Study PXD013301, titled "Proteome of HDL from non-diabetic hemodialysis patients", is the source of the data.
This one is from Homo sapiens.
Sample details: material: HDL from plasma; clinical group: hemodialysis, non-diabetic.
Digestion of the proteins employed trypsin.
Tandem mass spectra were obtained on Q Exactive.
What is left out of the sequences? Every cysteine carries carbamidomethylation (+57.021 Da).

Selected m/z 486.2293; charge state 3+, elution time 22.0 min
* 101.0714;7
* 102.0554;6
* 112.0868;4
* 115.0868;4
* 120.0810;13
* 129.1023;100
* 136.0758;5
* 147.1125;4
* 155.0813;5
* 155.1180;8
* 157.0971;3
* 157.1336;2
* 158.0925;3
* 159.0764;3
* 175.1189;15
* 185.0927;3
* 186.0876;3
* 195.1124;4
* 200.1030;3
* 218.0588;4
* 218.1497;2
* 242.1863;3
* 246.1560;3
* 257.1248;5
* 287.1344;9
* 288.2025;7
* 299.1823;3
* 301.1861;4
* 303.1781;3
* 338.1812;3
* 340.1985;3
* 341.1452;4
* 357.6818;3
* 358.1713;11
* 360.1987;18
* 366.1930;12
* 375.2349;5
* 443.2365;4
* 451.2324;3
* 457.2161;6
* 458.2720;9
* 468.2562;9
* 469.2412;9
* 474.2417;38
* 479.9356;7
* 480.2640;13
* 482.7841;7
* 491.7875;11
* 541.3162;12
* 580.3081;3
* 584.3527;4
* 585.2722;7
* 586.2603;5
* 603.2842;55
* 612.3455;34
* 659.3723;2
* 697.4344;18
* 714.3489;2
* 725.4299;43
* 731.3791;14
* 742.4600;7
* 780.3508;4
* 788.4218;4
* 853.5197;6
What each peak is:
147.1125	y1
159.0764	b2
287.1344	b3
358.1713	b4
129.1023	y1-H2O
780.3508	y7-H2O
341.1452	b4-NH3
101.0714	Q immonium
120.0810	F immonium
136.0758	Y immonium
Assignment: TGQAPGFSYTDANK [strong]
Formula: C63H93N17O23
Mass error: +2.1 ppm
Share of listed intensity explained: 25%
Bonds covered: 4 of 13
Protein: Cytochrome c (CYCS, P62894)
Protein positions: 41-54
Organism: Bos taurus
Order not shown by the fragments: T1-G2, P5-N13